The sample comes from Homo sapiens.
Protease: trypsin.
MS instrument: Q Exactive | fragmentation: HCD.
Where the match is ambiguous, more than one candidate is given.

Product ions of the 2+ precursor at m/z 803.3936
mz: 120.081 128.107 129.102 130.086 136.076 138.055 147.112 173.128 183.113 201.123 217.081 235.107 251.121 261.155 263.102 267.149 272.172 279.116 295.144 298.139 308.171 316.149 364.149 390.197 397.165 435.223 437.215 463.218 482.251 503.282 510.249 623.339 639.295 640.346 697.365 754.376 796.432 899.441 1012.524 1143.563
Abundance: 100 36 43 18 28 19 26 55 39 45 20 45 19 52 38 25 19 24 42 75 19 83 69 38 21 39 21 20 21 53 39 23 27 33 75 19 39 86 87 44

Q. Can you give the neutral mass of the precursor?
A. 1604.773 Da, the result of (m/z minus 1.00728) times 2.

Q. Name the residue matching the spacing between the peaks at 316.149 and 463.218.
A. The spacing comes out at 147.069. That corresponds to phenylalanine (F), residue mass 147.068.

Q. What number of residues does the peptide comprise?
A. The peptide is 15 residues long.

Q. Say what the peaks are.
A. 120.081: F immonium, 129.102: y1-H2O, 130.086: y1-NH3, 147.112: y1, 173.128: a2, 183.113: b2-H2O, 201.123: b2, 217.081: int. TD, 235.107: int. DF-CO, 251.121: int. FM-CO, 261.155: y3, 263.102: int. DF, 279.116: int. FM, 298.139: b3-H2O, 308.171: int. GHL, 316.149: b3, 364.149: int. TDF, 390.197: y4, 397.165: int. CVGH, 435.223: a4, 437.215: int. GHLE, 463.218: b4, 503.282: y5, 640.346: y6, 697.365: y7, 796.432: y8, 899.441: y9, 1012.524: y10, 1143.563: y11

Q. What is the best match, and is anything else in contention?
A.
- VTDFMLCVGHLEGGK - 0.99

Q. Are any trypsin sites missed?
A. No.

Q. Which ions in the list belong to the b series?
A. b2, b3 and b4.